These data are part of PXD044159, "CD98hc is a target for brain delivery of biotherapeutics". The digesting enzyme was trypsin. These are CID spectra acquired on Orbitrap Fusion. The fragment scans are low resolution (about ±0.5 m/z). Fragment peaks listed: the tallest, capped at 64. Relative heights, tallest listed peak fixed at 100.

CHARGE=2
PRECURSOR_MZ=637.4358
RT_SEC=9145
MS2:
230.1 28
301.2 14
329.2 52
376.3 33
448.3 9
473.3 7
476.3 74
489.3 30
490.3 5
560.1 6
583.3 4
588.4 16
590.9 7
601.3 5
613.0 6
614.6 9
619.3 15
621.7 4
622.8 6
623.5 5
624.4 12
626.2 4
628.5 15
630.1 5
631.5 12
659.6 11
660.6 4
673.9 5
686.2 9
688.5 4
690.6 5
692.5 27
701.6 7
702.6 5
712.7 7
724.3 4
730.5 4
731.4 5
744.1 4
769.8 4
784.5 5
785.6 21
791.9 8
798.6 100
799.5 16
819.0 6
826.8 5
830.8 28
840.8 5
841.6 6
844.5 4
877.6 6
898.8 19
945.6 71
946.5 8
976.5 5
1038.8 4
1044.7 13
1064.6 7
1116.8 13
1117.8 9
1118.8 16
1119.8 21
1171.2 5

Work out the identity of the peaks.
376.3 y1 +K[+229.1629], 489.3 y2 +I, 588.4 y3 +V, 701.6 y4 +L, 798.6 y5 +P, 945.6 y6 +F, 473.3 y6++, 329.2 b1 +[+229.1629]-V, 476.3 b2 +F, 785.6 b5 +PLV, 301.2 a1, 448.3 a2, 628.5 prec-H2O++, 490.3 y2 isotope, 799.5 y5 isotope, 946.5 y6 isotope

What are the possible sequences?
[+229.1629]-VFPLVIK[+229.1629] [near certain, 99%]

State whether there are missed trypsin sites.
No, none.